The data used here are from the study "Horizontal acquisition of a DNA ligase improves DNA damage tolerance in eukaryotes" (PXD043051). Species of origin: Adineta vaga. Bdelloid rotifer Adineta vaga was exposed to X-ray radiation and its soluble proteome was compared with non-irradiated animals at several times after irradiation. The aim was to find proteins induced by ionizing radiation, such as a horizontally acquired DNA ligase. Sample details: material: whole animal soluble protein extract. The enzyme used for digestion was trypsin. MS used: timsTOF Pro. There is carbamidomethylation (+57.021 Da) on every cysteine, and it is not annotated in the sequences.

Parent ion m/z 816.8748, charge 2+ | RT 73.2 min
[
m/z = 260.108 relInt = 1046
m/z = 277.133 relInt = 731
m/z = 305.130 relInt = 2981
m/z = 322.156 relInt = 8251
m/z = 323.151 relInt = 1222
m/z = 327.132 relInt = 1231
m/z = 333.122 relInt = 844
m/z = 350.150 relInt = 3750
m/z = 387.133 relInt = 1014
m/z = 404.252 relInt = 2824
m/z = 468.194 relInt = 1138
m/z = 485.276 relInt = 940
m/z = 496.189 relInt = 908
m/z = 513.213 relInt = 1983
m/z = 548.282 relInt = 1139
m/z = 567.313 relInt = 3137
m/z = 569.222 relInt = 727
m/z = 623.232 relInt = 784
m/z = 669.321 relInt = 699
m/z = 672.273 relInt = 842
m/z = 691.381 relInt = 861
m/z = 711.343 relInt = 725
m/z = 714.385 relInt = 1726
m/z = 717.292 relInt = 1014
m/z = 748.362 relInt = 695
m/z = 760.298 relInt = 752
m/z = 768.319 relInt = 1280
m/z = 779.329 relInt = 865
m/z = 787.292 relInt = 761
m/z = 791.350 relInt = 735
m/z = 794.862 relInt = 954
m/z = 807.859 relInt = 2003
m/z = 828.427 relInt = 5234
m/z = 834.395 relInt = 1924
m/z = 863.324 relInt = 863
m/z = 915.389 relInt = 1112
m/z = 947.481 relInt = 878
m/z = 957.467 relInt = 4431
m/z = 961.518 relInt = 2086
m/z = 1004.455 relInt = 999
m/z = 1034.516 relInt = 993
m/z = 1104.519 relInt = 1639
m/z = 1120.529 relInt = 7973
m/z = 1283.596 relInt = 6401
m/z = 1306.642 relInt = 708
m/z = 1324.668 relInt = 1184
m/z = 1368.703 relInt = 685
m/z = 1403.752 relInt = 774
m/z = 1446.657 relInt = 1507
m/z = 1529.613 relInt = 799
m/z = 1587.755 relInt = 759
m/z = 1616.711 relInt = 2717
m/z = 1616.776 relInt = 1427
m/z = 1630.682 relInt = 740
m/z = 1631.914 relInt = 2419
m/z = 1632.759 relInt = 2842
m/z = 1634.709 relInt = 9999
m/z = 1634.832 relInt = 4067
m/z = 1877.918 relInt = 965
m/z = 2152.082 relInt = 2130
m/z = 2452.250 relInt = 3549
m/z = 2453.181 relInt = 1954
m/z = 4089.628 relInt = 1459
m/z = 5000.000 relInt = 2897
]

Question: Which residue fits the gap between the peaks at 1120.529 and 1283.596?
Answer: A gap of 163.067 fits tyrosine (Y), residue mass 163.063.

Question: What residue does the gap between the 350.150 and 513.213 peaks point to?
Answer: That is a gap of 163.063, so it matches tyrosine (Y) (residue mass 163.063).

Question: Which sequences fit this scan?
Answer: WYYYENFYSLGK
Certainty: 0.99

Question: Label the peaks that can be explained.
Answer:
mz,ion
404.252,y4
567.313,y5
714.385,y6
828.427,y7
957.467,y8
1120.529,y9
1283.596,y10
1446.657,y11
350.150,b2
513.213,b3
322.156,a2

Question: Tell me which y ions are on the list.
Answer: y4, y5, y6, y7, y8, y9, y10 and y11.